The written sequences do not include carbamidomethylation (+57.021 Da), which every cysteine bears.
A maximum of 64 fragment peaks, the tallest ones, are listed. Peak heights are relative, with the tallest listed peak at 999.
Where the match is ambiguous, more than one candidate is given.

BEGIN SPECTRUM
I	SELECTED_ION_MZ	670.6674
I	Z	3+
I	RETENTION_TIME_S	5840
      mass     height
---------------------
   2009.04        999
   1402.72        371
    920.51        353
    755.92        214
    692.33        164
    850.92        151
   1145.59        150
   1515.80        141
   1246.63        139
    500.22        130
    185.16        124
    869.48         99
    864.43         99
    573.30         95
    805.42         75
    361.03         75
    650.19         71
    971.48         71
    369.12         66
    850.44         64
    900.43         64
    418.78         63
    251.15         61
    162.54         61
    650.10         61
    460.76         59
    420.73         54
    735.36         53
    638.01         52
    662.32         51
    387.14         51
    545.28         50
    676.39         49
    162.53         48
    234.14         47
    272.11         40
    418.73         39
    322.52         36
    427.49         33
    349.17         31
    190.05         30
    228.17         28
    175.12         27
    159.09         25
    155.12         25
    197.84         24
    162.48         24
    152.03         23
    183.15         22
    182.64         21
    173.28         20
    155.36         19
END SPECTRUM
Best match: VLS[Phospho]DLGVTPDKISNSTQR
Chance of being right: 90%
Formula: C81H141N24O33P
Calculated mass: 2008.9831 Da
Error: -1.3 ppm
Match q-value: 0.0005
Precursor neutral mass: 2008.980 Da
Order not shown by the fragments: V1-D4, G6-V7, P9-K11, S13-Q17
Annotation: y1 at 175.12 | a2 at 185.16 | y10^2+ at 573.30 | prec-H3PO4^3+ at 638.01 | y6 at 692.33 | y7 at 805.42 | y16-H3PO4^2+ at 850.44 | y10 at 1145.59 | y11 at 1246.63 | y13 at 1402.72 | y14 at 1515.80

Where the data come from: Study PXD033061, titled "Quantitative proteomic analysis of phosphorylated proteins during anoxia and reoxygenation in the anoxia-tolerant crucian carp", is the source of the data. The sample is from Carassius carassius. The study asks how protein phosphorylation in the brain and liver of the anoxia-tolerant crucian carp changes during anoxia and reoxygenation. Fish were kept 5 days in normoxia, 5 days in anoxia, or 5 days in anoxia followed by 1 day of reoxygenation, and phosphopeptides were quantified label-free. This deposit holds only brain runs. Experimental condition: material: brain; extract: phosphopeptides (TiO2 enrichment). Enzyme used for proteolysis: trypsin. For these measurements the instrument was Q Exactive.